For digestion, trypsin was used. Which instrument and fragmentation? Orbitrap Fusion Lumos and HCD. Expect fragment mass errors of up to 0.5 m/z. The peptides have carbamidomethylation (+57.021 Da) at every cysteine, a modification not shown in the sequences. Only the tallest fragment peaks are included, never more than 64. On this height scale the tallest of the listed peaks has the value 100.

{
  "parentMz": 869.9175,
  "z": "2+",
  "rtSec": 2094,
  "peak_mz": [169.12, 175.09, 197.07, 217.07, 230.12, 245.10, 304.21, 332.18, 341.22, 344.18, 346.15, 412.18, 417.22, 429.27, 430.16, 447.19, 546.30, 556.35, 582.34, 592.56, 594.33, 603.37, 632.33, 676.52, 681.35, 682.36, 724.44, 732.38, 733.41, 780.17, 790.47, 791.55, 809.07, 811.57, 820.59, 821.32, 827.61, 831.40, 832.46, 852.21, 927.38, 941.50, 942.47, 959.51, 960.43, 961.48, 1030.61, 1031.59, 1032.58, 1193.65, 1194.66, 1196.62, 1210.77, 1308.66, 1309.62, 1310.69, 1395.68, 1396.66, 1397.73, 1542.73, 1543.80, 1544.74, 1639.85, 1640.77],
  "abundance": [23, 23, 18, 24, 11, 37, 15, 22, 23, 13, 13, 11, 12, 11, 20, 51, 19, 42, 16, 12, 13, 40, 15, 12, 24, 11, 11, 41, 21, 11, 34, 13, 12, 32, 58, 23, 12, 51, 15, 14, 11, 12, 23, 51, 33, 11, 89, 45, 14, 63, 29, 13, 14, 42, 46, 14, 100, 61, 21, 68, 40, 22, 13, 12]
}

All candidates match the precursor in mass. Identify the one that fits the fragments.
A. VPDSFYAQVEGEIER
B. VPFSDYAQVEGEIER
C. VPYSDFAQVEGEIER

Selected: B, VPFSDYAQVEGEIER. The counts of b and y ions that match are 15 for A, 18 for B and 16 for C.

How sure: very strong
Assignments: a2 = 169.12 | y1 = 175.09 | b2 = 197.07 | y2 = 304.21 | b3 = 344.18 | y3 = 417.22 | b5 or y4 = 546.30 | y5 = 603.37 | a6 = 681.35 | y6 = 732.38 | y6 iso1 = 733.41 | y14^2 = 820.59 | y7 = 831.40 | y7 iso1 = 832.46 | y8-H2O = 941.50 | y8-NH3 = 942.47 | y8 = 959.51 | y8 iso1 = 960.43 | y9 = 1030.61 | y9 iso1 = 1031.59 | y10 = 1193.65 | y10 iso1 = 1194.66 | y11 = 1308.66 | y12 = 1395.68 | y12 iso1 = 1396.66 | y13 = 1542.73 | y13 iso1 = 1543.80 | y14 = 1639.85 | y14 iso1 = 1640.77